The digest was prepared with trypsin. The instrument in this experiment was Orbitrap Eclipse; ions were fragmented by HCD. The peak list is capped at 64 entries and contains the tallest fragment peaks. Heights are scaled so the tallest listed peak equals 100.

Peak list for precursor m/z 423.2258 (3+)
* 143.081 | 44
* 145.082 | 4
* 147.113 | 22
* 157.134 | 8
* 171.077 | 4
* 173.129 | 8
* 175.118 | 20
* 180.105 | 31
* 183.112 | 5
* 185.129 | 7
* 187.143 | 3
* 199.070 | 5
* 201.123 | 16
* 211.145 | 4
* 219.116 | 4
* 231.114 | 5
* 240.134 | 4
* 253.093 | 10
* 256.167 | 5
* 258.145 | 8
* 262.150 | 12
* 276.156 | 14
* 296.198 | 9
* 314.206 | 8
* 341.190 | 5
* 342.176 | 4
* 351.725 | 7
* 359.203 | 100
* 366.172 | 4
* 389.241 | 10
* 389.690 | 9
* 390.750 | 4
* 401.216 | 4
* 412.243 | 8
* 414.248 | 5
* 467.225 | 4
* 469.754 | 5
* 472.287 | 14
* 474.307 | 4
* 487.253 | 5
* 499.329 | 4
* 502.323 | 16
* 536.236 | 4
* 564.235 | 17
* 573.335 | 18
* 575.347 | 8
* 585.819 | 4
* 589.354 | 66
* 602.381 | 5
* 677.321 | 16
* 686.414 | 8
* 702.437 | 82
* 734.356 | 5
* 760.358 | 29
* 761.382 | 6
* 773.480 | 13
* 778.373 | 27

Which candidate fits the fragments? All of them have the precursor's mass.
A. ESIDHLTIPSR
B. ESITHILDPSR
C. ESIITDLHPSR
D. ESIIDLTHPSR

A, namely ESIDHLTIPSR.

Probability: 99%
Assigned peaks: 175.118 [y1] | 180.105 [y3(2+)] | 199.070 [b2-18] | 262.150 [y2] | 341.190 [y3-18] | 342.176 [y3-17] | 359.203 [y3] | 389.690 [b7-18(2+)] | 412.243 [y7(2+)] | 467.225 [internal-DHLT] | 469.754 [y8(2+)] | 472.287 [y4] | 564.235 [b5-18] | 573.335 [y5] | 677.321 [b6-18] | 686.414 [y6] | 778.373 [b7-18]